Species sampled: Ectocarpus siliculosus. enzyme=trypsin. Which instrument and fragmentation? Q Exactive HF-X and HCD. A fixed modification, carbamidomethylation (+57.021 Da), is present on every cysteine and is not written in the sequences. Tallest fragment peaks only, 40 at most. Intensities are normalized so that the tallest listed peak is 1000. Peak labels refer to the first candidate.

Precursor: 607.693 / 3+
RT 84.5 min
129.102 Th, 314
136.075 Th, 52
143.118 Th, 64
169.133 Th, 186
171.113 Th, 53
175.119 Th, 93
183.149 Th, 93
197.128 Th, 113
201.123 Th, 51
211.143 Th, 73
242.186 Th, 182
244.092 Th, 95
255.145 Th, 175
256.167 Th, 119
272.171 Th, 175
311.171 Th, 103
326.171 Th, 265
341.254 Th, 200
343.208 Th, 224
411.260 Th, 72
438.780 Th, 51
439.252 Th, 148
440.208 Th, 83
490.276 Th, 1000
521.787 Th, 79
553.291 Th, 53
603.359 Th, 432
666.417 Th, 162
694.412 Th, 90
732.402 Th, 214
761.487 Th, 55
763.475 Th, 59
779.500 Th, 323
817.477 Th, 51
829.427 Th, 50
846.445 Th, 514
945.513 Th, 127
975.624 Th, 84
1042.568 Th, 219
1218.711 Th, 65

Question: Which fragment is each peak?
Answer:
175.119,y(1)
272.171,y(2)
343.208,y(3)
490.276,y(4)
603.359,y(5)
732.402,y(6)
846.445,y(7)
945.513,y(8)
1042.568,y(9)
521.787,y(9)++
242.186,b(2)
341.254,b(3)
666.417,b(6)
779.500,b(7)
438.780,b(8)++
975.624,b(9)
1218.711,b(11)
255.145,y(2)-NH3
211.143,b(4)-NH3++
761.487,b(7)-H2O
169.133,internal VP-CO
197.128,internal VP
244.092,internal NE
311.171,internal PVN
326.171,internal PLD
439.252,internal PLDL

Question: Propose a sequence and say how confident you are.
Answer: LKVPLDLPVNEIFAPR
Chance of being right: 98%

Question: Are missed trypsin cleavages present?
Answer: 1 altogether: after K2.